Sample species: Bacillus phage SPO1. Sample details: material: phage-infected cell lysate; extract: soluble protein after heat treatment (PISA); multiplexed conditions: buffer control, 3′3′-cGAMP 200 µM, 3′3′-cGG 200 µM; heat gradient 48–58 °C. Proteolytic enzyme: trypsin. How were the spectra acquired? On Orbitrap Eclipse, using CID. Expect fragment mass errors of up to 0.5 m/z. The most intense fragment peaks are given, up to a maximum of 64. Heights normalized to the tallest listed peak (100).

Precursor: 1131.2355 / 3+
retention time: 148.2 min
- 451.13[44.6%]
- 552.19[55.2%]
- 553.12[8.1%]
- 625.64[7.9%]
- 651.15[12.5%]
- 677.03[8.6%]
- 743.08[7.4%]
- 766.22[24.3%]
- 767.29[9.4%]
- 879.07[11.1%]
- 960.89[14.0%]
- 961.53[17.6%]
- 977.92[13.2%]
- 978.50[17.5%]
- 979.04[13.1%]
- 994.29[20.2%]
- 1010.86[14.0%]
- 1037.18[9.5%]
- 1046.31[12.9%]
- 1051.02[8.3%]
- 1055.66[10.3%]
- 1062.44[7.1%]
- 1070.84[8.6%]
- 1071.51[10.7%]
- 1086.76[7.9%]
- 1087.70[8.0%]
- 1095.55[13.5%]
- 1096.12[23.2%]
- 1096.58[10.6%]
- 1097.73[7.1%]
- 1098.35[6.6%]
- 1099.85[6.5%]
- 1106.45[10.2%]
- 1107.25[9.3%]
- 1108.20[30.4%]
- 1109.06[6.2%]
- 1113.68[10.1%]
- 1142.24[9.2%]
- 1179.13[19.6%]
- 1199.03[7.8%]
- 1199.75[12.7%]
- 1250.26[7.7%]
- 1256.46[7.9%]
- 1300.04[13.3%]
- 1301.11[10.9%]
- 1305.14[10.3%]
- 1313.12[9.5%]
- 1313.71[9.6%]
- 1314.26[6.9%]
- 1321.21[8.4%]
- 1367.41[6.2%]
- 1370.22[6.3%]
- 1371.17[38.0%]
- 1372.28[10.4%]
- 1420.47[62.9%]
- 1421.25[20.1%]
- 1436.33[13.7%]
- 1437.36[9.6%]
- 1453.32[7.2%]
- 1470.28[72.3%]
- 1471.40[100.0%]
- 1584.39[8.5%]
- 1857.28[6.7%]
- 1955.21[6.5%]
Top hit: (+304.21)-EM(+15.99)GIDGM(+31.99)LTAVNSGQVDAAANDIDVTK(+304.21)
Confidence: 0.75
Measured neutral mass: 3390.685 Da
Assignments:
  451.13 y1
  552.19 y2
  625.64 y9(2+)
  651.15 y3
  766.22 y4
  767.29 y4 M+1
  879.07 y5
  961.53 y16(2+)
  978.50 b16(2+)
  994.29 y6
  1010.86 y17(2+)
  1046.31 y18(2+)
  1062.44 b18-H2O(2+)
  1071.51 b18(2+)
  1087.70 y19-H2O(2+)
  1108.20 y7
  1109.06 y7 M+1
  1142.24 b20(2+)
  1199.75 b21(2+)
  1250.26 y9
  1313.71 b23(2+)
  1371.17 b24(2+)
  1420.47 b25(2+)
  1436.33 y11
  1437.36 y11 M+1
  1470.28 b11
  1471.40 b26(2+)
  1584.39 b12